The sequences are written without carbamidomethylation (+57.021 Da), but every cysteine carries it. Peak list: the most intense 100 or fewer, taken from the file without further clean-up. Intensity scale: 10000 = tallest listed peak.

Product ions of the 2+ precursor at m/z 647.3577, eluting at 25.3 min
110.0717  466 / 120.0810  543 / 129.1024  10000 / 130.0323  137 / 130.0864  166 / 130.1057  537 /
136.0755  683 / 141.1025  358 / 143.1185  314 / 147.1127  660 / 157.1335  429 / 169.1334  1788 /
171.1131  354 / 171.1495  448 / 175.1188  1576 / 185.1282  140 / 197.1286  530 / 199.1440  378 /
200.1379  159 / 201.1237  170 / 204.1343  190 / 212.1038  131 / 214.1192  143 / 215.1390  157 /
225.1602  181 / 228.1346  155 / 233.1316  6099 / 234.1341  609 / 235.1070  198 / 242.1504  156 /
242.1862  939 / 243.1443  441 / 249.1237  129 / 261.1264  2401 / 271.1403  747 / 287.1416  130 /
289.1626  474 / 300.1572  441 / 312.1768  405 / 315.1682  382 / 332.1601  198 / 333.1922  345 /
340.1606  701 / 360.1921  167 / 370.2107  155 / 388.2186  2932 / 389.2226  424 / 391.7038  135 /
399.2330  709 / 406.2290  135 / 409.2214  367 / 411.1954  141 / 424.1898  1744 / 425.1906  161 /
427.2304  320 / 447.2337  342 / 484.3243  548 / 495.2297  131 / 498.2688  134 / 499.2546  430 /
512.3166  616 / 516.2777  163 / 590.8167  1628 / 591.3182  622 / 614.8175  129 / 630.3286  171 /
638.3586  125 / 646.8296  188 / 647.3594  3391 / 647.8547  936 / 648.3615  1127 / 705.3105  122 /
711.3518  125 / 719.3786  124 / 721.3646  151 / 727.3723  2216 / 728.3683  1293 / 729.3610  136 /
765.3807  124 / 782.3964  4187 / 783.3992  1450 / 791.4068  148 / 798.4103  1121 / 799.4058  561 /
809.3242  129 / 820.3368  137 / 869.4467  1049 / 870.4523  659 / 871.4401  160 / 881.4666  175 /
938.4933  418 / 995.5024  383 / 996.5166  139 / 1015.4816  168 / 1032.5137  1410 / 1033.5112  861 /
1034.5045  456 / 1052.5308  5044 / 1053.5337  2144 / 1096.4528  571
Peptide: LKGGGVPMEIHR (confidence 99%)
Molecular formula: C56H96N18O15S | Calculated monoisotopic mass: 1292.7023 Da | Bonds covered: 9 of 11 | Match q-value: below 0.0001 | From protein: Dienelactone hydrolase family protein (MXAN_6883, Q1CX75) | Location: 176-187 | Precursor neutral mass: 1292.701 Da
Annotated peaks: 175.1188 y1, 312.1768 y2, 782.3964 y6, 391.7038 y6++, 881.4666 y7, 938.4933 y8, 995.5024 y9, 1052.5308 y10, 590.8167 y11++, 242.1862 b2, 512.3166 b6, 869.4467 b9, 225.1602 b2-NH3, 484.3243 a6, 638.3586 prec-H2O++, 647.3594 prec++, 214.1192 GGV internal, 243.1443 KGG internal, 271.1403 GGGV internal, 110.0717 imm H, 591.3182 y11++ 13C, 783.3992 y6 13C, 870.4523 b9 13C, 1053.5337 y10 13C
Likely also present: M(+15.99)IYAAPNQPGSK, charge 2, m/z 646.82; its peaks: 147.1127 y1, 261.1264 b2, 388.2186 y4, 424.1898 b3, 495.2297 b4, 516.2777 y5, 727.3723 y7, 798.4103 y8, 1032.5137 y10

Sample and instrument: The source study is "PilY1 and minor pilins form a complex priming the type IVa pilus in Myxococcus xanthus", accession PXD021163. Species sampled: Myxococcus xanthus DK 1622. Experimental condition: strain: DK1622 derivative. The peptides result from digestion with trypsin. Tandem mass spectra were obtained on Q Exactive.